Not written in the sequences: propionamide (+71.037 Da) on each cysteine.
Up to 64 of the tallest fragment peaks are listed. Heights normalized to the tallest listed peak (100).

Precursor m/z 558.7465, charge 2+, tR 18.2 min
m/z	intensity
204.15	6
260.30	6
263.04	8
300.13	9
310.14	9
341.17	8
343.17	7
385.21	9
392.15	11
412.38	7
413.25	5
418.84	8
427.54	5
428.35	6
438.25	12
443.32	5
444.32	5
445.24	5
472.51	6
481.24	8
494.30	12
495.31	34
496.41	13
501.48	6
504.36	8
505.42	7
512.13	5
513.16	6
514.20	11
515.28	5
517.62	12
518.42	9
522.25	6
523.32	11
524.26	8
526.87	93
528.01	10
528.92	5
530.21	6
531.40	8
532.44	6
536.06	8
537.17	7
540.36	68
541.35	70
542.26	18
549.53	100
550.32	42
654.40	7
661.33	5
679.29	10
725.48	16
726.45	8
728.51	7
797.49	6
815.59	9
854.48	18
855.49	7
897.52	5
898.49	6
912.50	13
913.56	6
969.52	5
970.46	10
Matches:
#1 M[Oxidation]DEATDKYK (99%)
Mods: oxidation on M1
Formula: C46H73N11O19S
Monoisotopic mass: 1115.4805 Da
Backbone bonds with an ion: 7 of 8
Neutral mass: 1115.478 Da
Order not shown by the fragments: T5-D6
Identified fragments:
| m/z | ion |
|---|---|
| 263.04 | b2 |
| 310.14 | y2 |
| 392.15 | b3 |
| 438.25 | y3 |
| 549.53 | parent-H2O++ |
| 654.40 | y5 |
| 661.33 | b6-H2O |
| 679.29 | b6 |
| 725.48 | y6 |
| 726.45 | y6 iso1 |
| 854.48 | y7 |
| 855.49 | y7 iso1 |
| 969.52 | y8 |
| 970.46 | b8 |

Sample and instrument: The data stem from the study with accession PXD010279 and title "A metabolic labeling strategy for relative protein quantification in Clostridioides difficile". Source organism: Clostridioides difficile 630. Sample conditions: strain: 630Δerm; material: cells; extract: cytosolic protein fraction; medium: brain heart infusion (BHI) complex medium; time: late exponential phase; internal standard: 15N-labelled cells grown on 15N-CDCM. Digestion enzyme: trypsin. MS2 spectra: CID, acquired on LTQ Orbitrap Velos. Fragments were measured at unit resolution, so match them within 0.5 m/z.